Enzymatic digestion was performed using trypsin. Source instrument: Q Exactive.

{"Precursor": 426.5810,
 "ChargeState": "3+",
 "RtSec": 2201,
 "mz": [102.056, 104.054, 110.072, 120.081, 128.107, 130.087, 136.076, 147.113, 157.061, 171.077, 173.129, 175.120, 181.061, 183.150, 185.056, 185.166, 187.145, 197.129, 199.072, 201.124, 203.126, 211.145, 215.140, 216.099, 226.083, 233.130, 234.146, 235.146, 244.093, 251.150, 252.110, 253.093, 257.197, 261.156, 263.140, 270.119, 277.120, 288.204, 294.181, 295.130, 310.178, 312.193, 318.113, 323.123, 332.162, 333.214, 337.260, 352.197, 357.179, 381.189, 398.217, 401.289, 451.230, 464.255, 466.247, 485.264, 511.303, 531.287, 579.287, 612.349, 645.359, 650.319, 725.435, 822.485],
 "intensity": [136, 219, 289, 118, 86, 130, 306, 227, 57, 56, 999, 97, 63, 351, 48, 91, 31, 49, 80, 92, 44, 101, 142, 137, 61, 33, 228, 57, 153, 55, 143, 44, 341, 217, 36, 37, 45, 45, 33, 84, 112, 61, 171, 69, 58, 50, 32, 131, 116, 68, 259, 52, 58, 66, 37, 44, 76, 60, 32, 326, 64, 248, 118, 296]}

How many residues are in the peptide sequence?
Number of residues: 11.

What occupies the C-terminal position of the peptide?
The residue is lysine (K).

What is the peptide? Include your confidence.
NEIVPITIHNK
ID confidence: 99%

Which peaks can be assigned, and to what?
147.113 [y1 +K], 261.156 [y2 +N], 398.217 [y3 +H], 511.303 [y4 +I], 612.349 [y5 +T], 725.435 [y6 +I], 822.485 [y7 +P], 244.093 [b2 +NE], 357.179 [b3 +I], 130.087 [y1-NH3], 381.189 [y3-NH3], 226.083 [b2-H2O], 216.099 [a2], 294.181 [internal-PIT-H2O], 312.193 [internal-PIT], 352.197 [internal-TIH], 102.056 [immonium E], 110.072 [immonium H]

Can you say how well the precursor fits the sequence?
Theoretical m/z = 426.5786, thus error = +5.7 ppm.

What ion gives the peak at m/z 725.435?
m/z: 725.435 | Ion: y6 | Description: the last 6 residues (ITIHNK), charge 1+